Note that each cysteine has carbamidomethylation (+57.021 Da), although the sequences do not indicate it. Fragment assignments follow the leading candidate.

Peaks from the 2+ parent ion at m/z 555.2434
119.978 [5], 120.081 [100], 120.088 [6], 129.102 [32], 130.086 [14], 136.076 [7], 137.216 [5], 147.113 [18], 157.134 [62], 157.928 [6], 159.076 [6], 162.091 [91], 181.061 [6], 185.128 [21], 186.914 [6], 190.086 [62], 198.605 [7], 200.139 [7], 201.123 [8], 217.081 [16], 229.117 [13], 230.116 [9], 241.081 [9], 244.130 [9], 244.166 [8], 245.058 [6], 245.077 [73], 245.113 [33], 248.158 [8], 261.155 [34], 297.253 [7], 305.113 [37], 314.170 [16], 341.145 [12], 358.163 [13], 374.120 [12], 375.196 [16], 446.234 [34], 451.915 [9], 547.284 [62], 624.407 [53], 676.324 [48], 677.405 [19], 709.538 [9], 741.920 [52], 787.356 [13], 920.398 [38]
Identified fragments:
120.081 imm F
129.102 y_1-18
130.086 y_1-17
147.113 y_1
162.091 a_1
190.086 b_1
217.081 internal DE-28
244.130 y_2-17
245.077 internal DE
261.155 y_2
305.113 b_2
374.120 internal DEE
375.196 y_3
446.234 y_4
547.284 y_5
676.324 y_6
787.356 y_7-18
920.398 y_8
Likeliest peptide: (ac)-FDEETANNK [99%]
PTMs: acetylation on the N-terminus | Precursor error: +4.5 ppm | Share of listed intensity explained: 62% | Precursor neutral mass: 1108.472 Da | Residues whose order the peaks leave open: none

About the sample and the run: Source species: Homo sapiens. For digestion, trypsin was used. How were the ions fragmented? By HCD.